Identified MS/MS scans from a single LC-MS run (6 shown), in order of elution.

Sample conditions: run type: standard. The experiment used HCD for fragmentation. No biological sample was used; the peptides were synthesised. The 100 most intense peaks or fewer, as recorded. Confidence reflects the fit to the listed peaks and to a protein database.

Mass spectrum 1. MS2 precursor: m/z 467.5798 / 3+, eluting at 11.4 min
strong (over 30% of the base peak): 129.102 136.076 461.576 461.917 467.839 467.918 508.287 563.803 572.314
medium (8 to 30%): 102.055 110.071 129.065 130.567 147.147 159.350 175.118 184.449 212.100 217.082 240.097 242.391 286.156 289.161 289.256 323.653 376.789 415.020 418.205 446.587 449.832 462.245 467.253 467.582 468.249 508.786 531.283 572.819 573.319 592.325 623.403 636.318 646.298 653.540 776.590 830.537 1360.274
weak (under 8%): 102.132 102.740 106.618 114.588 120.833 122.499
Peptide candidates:
- EQQRAKELENR (near certain, 99%)
Interpreted peaks:
  102.055 a1+
  175.118 y1+
  240.097 b2-H2O+
  289.161 y2+
  418.205 y3+
  461.576 prec-H2O+++
  467.582 prec+++
  467.918 prec+++ M+1
  468.249 prec+++ M+2
  508.287 y8++
  508.786 y8++ M+1
  531.283 y4+
  563.803 y9-NH3++
  572.314 y9++
  572.819 y9++ M+1
  573.319 y9++ M+2

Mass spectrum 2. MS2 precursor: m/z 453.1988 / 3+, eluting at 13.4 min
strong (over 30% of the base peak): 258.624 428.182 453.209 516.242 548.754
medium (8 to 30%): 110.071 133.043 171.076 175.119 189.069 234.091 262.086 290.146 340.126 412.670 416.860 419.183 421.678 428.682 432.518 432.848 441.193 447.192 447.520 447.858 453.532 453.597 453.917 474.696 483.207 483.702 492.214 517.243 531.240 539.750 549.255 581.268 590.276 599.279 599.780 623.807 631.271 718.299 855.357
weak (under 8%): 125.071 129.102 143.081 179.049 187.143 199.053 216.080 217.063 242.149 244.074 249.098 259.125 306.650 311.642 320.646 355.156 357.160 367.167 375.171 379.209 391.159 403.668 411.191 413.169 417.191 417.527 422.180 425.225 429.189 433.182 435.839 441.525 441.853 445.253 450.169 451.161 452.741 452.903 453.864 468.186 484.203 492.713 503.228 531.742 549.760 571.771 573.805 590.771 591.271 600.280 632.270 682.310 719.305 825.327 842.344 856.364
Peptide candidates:
- C[Carbamidomethyl]TLQHSDPEDR (near certain, 99%)
Interpreted peaks:
  110.071 Imm-H
  133.043 a1+
  175.119 y1+
  234.091 a2+
  242.149 internal LQ
  244.074 b2-H2O+
  258.624 y4++
  259.125 y4++ M+1
  262.086 b2+
  290.146 y2+
  311.642 b5-H2O++
  320.646 b5++
  340.126 internal HSD
  355.156 b6-H2O++
  357.160 b3-H2O+
  375.171 b3+
  379.209 internal LQH
  412.670 b7-H2O++
  413.169 b7-H2O++ M+1
  419.183 y3+
  421.678 b7++
  422.180 b7++ M+1
  428.182 y7++
  428.682 y7++ M+1
  447.192 prec-H2O+++
  447.520 prec-NH3+++
  447.858 prec-NH3+++ M+1
  468.186 internal QHSD
  483.207 y8-H2O++
  483.702 y8-NH3++
  484.203 y8-NH3++ M+1
  492.214 y8++
  492.713 y8++ M+1
  503.228 b4+
  516.242 y4+
  517.243 y4+ M+1
  539.750 y9-H2O++
  548.754 y9++
  549.255 y9++ M+1
  549.760 y9++ M+2
  590.276 y10-H2O++
  599.279 y10++
  599.780 y10++ M+1
  600.280 y10++ M+2
  631.271 y5+
  632.270 y5+ M+1
  718.299 y6+
  719.305 y6+ M+1
  825.327 b7-NH3+
  842.344 b7+
  855.357 y7+
  856.364 y7+ M+1

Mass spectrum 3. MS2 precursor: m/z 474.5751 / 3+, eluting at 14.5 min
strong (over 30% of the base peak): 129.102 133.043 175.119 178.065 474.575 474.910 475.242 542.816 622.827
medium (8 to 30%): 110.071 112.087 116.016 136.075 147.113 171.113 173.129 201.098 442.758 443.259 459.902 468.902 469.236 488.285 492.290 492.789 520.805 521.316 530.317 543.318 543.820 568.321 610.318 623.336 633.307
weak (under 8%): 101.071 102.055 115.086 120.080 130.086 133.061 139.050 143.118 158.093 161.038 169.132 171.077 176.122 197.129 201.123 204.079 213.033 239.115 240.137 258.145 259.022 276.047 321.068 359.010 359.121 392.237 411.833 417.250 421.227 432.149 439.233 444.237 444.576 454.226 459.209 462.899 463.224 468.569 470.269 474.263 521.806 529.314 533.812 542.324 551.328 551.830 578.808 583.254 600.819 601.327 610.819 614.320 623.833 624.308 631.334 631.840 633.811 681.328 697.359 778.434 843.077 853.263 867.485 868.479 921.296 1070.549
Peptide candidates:
- C[Carbamidomethyl]C[Carbamidomethyl]TVTRRALER (very likely, 95%)
Interpreted peaks:
  102.055 Imm-E
  112.087 Imm-R-NH3
  133.043 a1+
  158.093 y1-NH3+
  175.119 y1+
  176.122 y1+ M+1
  321.068 b2+
  392.237 y6-NH3++
  417.250 y3+
  442.758 y7-NH3++
  443.259 y7-NH3++ M+1
  459.209 b7-NH3++
  468.569 prec-H2O+++
  468.902 prec-NH3+++
  469.236 prec-NH3+++ M+1
  470.269 y4-H2O+
  474.575 prec+++
  474.910 prec+++ M+1
  475.242 prec+++ M+2
  488.285 y4+
  492.290 y8-NH3++
  492.789 y8-NH3++ M+1
  542.324 y9-H2O++
  542.816 y9-NH3++
  543.318 y9-NH3++ M+1
  543.820 y9-NH3++ M+2
  551.328 y9++
  551.830 y9++ M+1
  622.827 y10-NH3++
  624.308 b10++
  631.334 y10++
  631.840 y10++ M+1

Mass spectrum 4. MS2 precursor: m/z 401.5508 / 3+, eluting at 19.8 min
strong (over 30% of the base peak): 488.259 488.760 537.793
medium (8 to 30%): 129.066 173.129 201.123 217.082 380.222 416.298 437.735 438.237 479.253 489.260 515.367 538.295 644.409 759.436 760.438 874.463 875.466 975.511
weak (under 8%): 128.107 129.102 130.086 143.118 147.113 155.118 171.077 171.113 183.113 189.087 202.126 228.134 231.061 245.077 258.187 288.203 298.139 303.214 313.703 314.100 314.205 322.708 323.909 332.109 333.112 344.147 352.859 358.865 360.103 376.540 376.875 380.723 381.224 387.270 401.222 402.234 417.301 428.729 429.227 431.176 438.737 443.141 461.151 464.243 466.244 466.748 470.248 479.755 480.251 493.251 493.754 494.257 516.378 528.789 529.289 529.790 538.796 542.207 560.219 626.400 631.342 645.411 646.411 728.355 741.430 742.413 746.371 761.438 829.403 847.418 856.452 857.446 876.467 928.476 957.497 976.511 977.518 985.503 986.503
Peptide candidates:
- GAVTDDEVIRK (near certain, 99%)
Interpreted peaks:
  129.066 b2+
  129.102 y1-H2O+
  130.086 y1-NH3+
  143.118 internal AV-CO
  147.113 y1+
  171.113 internal AV
  173.129 internal VT-CO
  183.113 internal VT-H2O
  189.087 internal TD-CO
  201.123 internal VT
  202.126 internal VT M+1
  217.082 internal TD
  228.134 b3+
  231.061 internal DD
  245.077 internal DE
  258.187 y4++
  303.214 y2+
  313.703 y5-H2O++
  314.100 internal TDD-H2O
  314.205 y5-H2O++ M+1
  322.708 y5++
  332.109 internal TDD
  333.112 internal TDD M+1
  344.147 internal DEV
  358.865 y9+++
  360.103 internal DDE
  380.222 y6++
  380.723 y6++ M+1
  381.224 y6++ M+2
  416.298 y3+
  417.301 y3+ M+1
  428.729 y7-H2O++
  429.227 y7-H2O++ M+1
  431.176 internal VTDD
  437.735 y7++
  438.237 y7++ M+1
  438.737 y7++ M+2
  461.151 internal TDDE
  479.253 y8-H2O++
  479.755 y8-H2O++ M+1
  488.259 y8++
  488.760 y8++ M+1
  489.260 y8++ M+2
  515.367 y4+
  528.789 y9-H2O++
  529.289 y9-H2O++ M+1
  529.790 y9-H2O++ M+2
  537.793 y9++
  538.295 y9++ M+1
  538.796 y9++ M+2
  626.400 y5-H2O+
  644.409 y5+
  645.411 y5+ M+1
  646.411 y5+ M+2
  741.430 y6-H2O+
  742.413 y6-NH3+
  759.436 y6+
  760.438 y6+ M+1
  761.438 y6+ M+2
  856.452 y7-H2O+
  874.463 y7+
  875.466 y7+ M+1
  876.467 y7+ M+2
  957.497 y8-H2O+
  975.511 y8+
  976.511 y8+ M+1
  977.518 y8+ M+2

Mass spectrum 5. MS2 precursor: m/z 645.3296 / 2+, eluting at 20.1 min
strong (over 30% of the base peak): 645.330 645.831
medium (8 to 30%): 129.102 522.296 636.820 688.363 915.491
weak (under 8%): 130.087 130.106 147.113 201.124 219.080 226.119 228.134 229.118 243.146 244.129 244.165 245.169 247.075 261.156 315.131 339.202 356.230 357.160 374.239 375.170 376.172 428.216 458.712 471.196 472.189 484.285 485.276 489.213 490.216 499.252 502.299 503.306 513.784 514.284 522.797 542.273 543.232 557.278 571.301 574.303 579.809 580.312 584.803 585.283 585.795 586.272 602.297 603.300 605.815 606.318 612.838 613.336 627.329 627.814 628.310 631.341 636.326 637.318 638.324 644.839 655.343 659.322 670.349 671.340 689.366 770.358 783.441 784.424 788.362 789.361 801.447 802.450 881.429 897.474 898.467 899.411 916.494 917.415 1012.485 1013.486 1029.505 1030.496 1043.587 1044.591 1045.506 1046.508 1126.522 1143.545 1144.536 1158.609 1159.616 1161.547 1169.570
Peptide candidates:
- MDKNIGEQLNK (near certain, 99%)
Interpreted peaks:
  129.102 y1-H2O+
  130.087 y1-NH3+
  130.106 y1-H2O+ M+1
  147.113 y1+
  219.080 a2+
  228.134 internal NI
  243.146 y2-H2O+
  244.129 y2-NH3+
  247.075 b2+
  261.156 y2+
  315.131 internal GEQ
  356.230 y3-H2O+
  357.160 b3-H2O+
  374.239 y3+
  375.170 b3+
  376.172 b3+ M+1
  428.216 internal IGEQ
  458.712 b8++
  472.189 b4-NH3+
  484.285 y4-H2O+
  485.276 y4-NH3+
  489.213 b4+
  490.216 b4+ M+1
  502.299 y4+
  503.306 y4+ M+1
  513.784 y9-NH3++
  514.284 y9-NH3++ M+1
  522.296 y9++
  522.797 y9++ M+1
  571.301 y10-NH3++
  574.303 a5+
  579.809 y10++
  580.312 y10++ M+1
  602.297 b5+
  603.300 b5+ M+1
  613.336 y5-H2O+
  631.341 y5+
  636.326 prec-H2O++
  636.820 prec-NH3++
  637.318 prec-NH3++ M+1
  645.330 prec++
  645.831 prec++ M+1
  659.322 b6+
  670.349 y6-H2O+
  671.340 y6-NH3+
  688.363 y6+
  689.366 y6+ M+1
  770.358 b7-H2O+
  783.441 y7-H2O+
  784.424 y7-NH3+
  788.362 b7+
  789.361 b7+ M+1
  801.447 y7+
  802.450 y7+ M+1
  897.474 y8-H2O+
  898.467 y8-NH3+
  915.491 y8+
  916.494 y8+ M+1
  1012.485 b9-NH3+
  1013.486 b9-NH3+ M+1
  1029.505 b9+
  1043.587 y9+
  1044.591 y9+ M+1
  1126.522 b10-NH3+
  1143.545 b10+
  1158.609 y10+
  1159.616 y10+ M+1

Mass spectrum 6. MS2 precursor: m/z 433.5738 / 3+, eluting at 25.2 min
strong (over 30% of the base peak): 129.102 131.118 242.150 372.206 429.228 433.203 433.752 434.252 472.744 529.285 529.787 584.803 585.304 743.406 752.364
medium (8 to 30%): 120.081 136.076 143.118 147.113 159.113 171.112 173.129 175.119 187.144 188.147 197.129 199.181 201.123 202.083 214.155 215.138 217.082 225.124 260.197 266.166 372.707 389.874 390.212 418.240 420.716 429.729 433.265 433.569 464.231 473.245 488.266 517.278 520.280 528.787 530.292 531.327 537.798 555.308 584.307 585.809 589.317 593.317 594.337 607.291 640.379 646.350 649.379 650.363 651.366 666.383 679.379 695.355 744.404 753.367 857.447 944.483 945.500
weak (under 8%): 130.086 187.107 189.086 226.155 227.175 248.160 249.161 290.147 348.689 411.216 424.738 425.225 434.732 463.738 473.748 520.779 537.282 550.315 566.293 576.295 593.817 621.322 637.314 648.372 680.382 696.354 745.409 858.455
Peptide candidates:
- LQISNPDLKDR (near certain, 99%)
Interpreted peaks:
  173.129 internal IS-CO
  175.119 y1+
  201.123 internal IS
  202.083 internal SN
  214.155 a2+
  225.124 b2-NH3+
  242.150 b2+
  266.166 y4++
  290.147 y2+
  372.206 y6++
  372.707 y6++ M+1
  418.240 y3+
  420.716 y7-NH3++
  429.228 y7++
  429.729 y7++ M+1
  463.738 y8-H2O++
  464.231 y8-NH3++
  472.744 y8++
  473.245 y8++ M+1
  473.748 y8++ M+2
  520.280 y9-H2O++
  520.779 y9-H2O++ M+1
  529.285 y9++
  529.787 y9++ M+1
  530.292 y9++ M+2
  531.327 y4+
  584.307 y10-H2O++
  584.803 y10-NH3++
  585.304 y10-NH3++ M+1
  585.809 y10-NH3++ M+2
  593.317 y10++
  593.817 y10++ M+1
  646.350 y5+
  743.406 y6+
  744.404 y6+ M+1
  745.409 y6+ M+2
  857.447 y7+
  858.455 y7+ M+1
  944.483 y8+